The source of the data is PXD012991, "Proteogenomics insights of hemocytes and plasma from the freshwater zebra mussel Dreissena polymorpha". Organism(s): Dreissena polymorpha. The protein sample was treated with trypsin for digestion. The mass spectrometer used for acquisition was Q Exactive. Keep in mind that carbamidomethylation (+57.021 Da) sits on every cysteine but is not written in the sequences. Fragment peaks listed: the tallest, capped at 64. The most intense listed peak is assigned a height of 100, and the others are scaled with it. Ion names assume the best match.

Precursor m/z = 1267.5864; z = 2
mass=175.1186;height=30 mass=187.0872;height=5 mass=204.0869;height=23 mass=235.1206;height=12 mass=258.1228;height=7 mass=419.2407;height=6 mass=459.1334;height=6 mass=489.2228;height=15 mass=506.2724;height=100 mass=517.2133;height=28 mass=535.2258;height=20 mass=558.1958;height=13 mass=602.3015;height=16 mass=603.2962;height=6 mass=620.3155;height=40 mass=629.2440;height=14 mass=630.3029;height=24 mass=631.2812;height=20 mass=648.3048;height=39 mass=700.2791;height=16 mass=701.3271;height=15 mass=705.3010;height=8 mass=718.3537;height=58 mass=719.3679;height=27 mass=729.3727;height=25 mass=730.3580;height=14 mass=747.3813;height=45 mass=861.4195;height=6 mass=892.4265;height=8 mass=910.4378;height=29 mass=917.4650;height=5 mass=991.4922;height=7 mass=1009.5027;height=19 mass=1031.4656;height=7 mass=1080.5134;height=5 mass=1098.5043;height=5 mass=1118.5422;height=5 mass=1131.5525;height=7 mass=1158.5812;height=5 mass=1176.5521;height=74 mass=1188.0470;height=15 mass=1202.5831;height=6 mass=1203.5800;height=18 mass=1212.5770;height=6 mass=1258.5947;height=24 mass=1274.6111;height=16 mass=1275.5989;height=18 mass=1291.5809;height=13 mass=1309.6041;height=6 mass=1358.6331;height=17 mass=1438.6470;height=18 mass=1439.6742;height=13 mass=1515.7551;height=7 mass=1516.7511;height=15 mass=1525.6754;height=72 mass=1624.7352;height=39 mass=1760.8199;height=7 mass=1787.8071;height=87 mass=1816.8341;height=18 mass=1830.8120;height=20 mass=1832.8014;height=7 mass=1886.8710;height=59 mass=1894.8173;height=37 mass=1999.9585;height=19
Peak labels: {"y1 +R": 175.1186, "y3 +PF": 419.2407, "y4 +S": 506.2724, "y6 +PD": 718.3537, "y10": 1176.5521, "y11 +D": 1291.5809, "y12 +F": 1438.6470, "y13 +S": 1525.6754, "y14 +V": 1624.7352, "y15 +Y": 1787.8071, "y16 +V": 1886.8710, "y17 +L": 1999.9585, "b5": 535.2258, "b6 +L": 648.3048, "b7 +V": 747.3813, "b8 +Y": 910.4378, "b9 +V": 1009.5027, "b12 +SFD": 1358.6331, "b16": 1816.8341, "y5-H2O": 603.2962, "y6-NH3": 701.3271, "b5-H2O": 517.2133, "b6-H2O": 630.3029, "b6-NH3": 631.2812, "b7-H2O": 729.3727, "b7-NH3": 730.3580, "b8-H2O": 892.4265, "b9-H2O": 991.4922, "b20-NH3(2+)": 1098.5043, "a6": 620.3155, "parent-H2O(2+)": 1258.5947, "PH internal": 235.1206}
Putative peptide: ENGPHLVYVSFDGCQIPDSPFR
Assignment confidence: confident, 99%
Not ruled out: nothing close
Formula: C113H164N30O35S | Bond coverage: 12 of 21 | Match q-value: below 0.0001 | Species: Dreissena polymorpha | Stretches of unproven order: E1-H5, G13-I16, P17-D18, P20-F21